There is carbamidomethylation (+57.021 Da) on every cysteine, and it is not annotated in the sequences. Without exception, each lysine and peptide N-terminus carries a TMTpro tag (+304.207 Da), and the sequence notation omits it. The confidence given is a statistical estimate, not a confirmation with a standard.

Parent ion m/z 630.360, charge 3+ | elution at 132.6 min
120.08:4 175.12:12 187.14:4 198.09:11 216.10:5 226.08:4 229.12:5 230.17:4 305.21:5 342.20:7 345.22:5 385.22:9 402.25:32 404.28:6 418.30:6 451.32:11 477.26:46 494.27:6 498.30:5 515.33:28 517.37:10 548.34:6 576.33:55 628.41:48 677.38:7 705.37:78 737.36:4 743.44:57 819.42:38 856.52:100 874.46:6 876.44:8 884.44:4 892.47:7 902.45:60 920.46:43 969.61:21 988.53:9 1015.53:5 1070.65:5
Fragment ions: 175.12 is y1, 198.09 is internal NT-H2O, 216.10 is internal NT, 229.12 is internal VE, 305.21 is intact tag, 342.20 is internal ILD, 345.22 is y3, 385.22 is y4-NH3, 402.25 is y4, 477.26 is b2, 498.30 is y5-NH3, 515.33 is y5, 548.34 is a3, 576.33 is b3, 628.41 is y6, 677.38 is a4, 705.37 is b4, 743.44 is y7, 819.42 is b5, 856.52 is y8, 892.47 is a6, 902.45 is b6-H2O, 920.46 is b6, 969.61 is y9, 1015.53 is b7-H2O, 1070.65 is y10
ID: GDVENTILDILGGLR [very high]
Modifications: only the fixed ones
Monoisotopic mass: 1888.0590 Da
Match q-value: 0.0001
Order taken from the database: G1-D2, G13-L14

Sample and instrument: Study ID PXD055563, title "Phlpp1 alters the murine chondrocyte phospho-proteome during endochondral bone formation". organism=Mus musculus. The proteins were cleaved with trypsin. Data acquired on Orbitrap Fusion Lumos.